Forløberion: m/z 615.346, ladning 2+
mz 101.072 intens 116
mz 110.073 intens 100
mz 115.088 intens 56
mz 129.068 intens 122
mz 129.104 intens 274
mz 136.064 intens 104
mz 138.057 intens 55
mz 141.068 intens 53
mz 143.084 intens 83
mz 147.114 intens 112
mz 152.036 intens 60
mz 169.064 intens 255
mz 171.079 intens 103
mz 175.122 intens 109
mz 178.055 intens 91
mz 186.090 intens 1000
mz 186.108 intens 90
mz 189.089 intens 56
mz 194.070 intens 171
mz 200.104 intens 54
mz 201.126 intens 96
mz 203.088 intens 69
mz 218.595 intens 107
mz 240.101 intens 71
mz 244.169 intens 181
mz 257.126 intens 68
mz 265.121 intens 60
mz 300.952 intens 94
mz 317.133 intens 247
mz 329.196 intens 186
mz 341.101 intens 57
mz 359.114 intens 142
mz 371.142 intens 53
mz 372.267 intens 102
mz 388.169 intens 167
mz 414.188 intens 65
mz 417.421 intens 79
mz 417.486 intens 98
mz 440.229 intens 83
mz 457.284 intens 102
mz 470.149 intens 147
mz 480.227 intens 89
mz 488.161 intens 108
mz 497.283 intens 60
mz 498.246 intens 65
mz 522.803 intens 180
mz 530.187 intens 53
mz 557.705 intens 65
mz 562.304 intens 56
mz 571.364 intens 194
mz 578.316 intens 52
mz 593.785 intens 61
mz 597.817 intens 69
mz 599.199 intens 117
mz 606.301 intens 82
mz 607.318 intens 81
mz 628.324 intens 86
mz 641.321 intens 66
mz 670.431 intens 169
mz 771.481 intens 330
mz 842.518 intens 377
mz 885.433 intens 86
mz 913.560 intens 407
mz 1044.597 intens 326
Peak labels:
  101.07 imm Q
  115.09 int. AA-CO
  129.10 y1-H2O
  143.08 int. AA
  147.11 y1
  169.06 b2-NH3
  186.09 b2
  200.10 int. AQ
  201.13 int. TV
  203.09 int. MA
  244.17 y2
  317.13 b3
  371.14 b4-NH3
  372.27 y3
  388.17 b4
  457.28 y9^2
  522.80 y10^2
  571.36 y5
  578.32 y11-NH3^2
  641.32 b7-H2O
  670.43 y6
  771.48 y7
  842.52 y8
  913.56 y9
  1044.60 y10
Rank 1: GQMAATVAQKPK (99%)
Modified residues: none
Explained intensity: 59%
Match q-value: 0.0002
Precursor neutral mass: 1228.677 Da
Residues the ladder does not order: G1-Q2, A8-Q9

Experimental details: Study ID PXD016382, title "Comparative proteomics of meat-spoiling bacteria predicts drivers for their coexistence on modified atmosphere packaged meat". The proteins were cleaved with trypsin. The instrument in this experiment was Q Exactive HF-X; ions were fragmented by HCD.